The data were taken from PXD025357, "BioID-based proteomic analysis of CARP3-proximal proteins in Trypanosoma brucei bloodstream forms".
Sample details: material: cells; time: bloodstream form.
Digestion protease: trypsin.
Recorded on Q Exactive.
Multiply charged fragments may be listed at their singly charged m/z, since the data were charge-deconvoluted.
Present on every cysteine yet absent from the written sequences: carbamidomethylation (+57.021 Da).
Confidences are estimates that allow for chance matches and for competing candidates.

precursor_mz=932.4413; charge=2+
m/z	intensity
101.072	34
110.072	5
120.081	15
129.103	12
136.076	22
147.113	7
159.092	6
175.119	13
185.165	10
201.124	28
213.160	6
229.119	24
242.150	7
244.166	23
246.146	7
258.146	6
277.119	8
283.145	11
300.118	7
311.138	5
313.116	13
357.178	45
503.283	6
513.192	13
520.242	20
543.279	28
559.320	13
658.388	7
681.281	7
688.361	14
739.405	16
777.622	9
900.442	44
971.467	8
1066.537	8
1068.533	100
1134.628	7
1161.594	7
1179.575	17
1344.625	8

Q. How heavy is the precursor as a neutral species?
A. Take the m/z, subtract 1.00728, multiply what remains by 2, and you get 1862.868 Da.

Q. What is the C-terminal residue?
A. K, that is, lysine.

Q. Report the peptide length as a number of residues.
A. Number of residues: 16.

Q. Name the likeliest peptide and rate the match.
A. DLQYFEPAPDNADIQK (0.99)

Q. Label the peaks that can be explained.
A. 101.072 immonium Q | 120.081 immonium F | 129.103 y1-H2O | 136.076 immonium Y | 147.113 y1 | 201.124 a2 | 229.119 b2 | 242.150 internal LQ | 258.146 y2-NH3 | 277.119 internal FE | 283.145 internal YF-CO | 311.138 internal YF | 357.178 b3 | 503.283 y4 | 513.192 internal PDNAD | 520.242 b4 | 688.361 y6 | 900.442 y8 | 1068.533 y10 | 1179.575 y11-H2O

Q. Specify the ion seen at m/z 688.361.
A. m/z 688.361 is due to y6, that is, the last 6 residues (NADIQK), charge 1+.

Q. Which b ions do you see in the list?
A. b2, b3 and b4.